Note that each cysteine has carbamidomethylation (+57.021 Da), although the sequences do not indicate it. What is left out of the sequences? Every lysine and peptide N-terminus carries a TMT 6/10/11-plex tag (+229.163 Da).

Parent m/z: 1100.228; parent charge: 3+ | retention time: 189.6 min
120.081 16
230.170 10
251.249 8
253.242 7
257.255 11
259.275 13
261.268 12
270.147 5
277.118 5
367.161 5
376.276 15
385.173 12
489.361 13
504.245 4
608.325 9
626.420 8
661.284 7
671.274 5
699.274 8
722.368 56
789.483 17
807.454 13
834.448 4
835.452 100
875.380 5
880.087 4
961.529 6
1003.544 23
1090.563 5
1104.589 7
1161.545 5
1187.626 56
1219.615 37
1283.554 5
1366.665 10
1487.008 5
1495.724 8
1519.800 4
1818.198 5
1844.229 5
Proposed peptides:
1. NTYNLPATDFEVDAAFLPEGDYHIK, probability 99%
Molecular formula: C146[13C]8H226N32[15N]2O46
Calculated monoisotopic mass: 3297.6600 Da
Source protein: Ganglioside GM2 activator (MGAL_10B020511, A0A8B6EEW7)
Organism: Mytilus galloprovincialis
Neutral mass: 3297.662 Da
Order taken from the database: N1-Y3, P6-A7, F10-E11, V12-L17, P18-E19, G20-D21
Fragment matches:
120.08	Imm-F
230.17	tag ion
270.15	internal PAT
277.12	internal FE
376.28	y(1)
385.17	internal PATD
489.36	y(2)
608.33	b(3)
626.42	y(3)
661.28	internal PATDFE
699.27	internal PEGDYH
722.37	b(4)
789.48	y(4)
807.45	a(5)
835.45	b(5)
961.53	y(6)
1003.54	b(7)
1104.59	b(8)
1187.63	y(8)
1219.62	b(9)
1495.72	b(11)

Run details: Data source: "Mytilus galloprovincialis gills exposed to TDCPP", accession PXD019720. The sample material stems from Mytilus galloprovincialis. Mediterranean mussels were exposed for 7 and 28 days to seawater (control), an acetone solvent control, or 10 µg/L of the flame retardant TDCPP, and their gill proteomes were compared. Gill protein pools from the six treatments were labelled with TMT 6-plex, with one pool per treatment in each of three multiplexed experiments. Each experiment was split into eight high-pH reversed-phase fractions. Protease: trypsin. Tandem mass spectra were obtained on LTQ Orbitrap Elite.